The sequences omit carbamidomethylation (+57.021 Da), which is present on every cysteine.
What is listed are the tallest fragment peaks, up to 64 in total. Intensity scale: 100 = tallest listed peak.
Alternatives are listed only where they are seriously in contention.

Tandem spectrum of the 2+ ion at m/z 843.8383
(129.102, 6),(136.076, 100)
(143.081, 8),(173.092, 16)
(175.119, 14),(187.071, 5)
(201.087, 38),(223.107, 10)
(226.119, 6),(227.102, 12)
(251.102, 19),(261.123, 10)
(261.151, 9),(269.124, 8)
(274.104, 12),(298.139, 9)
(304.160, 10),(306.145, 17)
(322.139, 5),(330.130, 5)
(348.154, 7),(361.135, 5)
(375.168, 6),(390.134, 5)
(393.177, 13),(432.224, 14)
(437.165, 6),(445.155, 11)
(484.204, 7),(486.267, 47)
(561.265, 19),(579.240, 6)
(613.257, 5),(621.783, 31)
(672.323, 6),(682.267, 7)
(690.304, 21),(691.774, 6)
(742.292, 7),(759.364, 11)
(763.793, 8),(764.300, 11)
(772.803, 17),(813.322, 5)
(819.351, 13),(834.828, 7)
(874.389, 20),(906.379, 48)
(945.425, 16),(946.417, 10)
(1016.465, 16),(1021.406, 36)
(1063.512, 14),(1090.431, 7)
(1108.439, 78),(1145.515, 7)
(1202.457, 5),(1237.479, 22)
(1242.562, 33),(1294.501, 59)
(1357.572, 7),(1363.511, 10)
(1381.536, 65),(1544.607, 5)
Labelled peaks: [(175.119, "y1"), (304.160, "y2"), (432.224, "y3"), (561.265, "y4"), (690.304, "y5"), (819.351, "y6"), (906.379, "y7"), (1021.406, "y8"), (1108.439, "y9"), (1237.479, "y10"), (1294.501, "y11"), (1381.536, "y12"), (1544.607, "y13"), (772.803, "y13^2"), (143.081, "b2"), (306.145, "b3"), (393.177, "b4"), (579.240, "b6"), (1090.431, "y9-H2O"), (1363.511, "y12-H2O"), (682.267, "y12-H2O^2"), (763.793, "y13-H2O^2"), (375.168, "b4-H2O"), (834.828, "p-H2O^2"), (187.071, "internal-GE"), (223.107, "internal-YS-CO"), (251.102, "internal-YS"), (274.104, "internal-SGE"), (322.139, "internal-AYS"), (361.135, "internal-SGES"), (437.165, "internal-YSGE"), (136.076, "imm. Y"), (764.300, "y13-H2O^2 isotope")]
Rank 1: AAYSGESDSEEEQER, probability 99%
Molecular formula: C66H99N19O33 | Share of listed intensity explained: 64% | Bond coverage: 13 of 14 | From protein: RNA-binding protein 10 (RBM10, P98175) | Organism: Homo sapiens | Order taken from the database: none
Apparently also in the isolation window: AEEDPEAADSGEPQNK/2 at m/z 843.86, with b2 201.087, b3 330.130, b4 445.155, y4 486.267, b7 742.292, y7 759.364, b8 813.322, y8 874.389, y9 945.425, y10 1016.465, y12 1242.562

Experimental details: This one is from Homo sapiens. For these spectra the fragmentation method was HCD.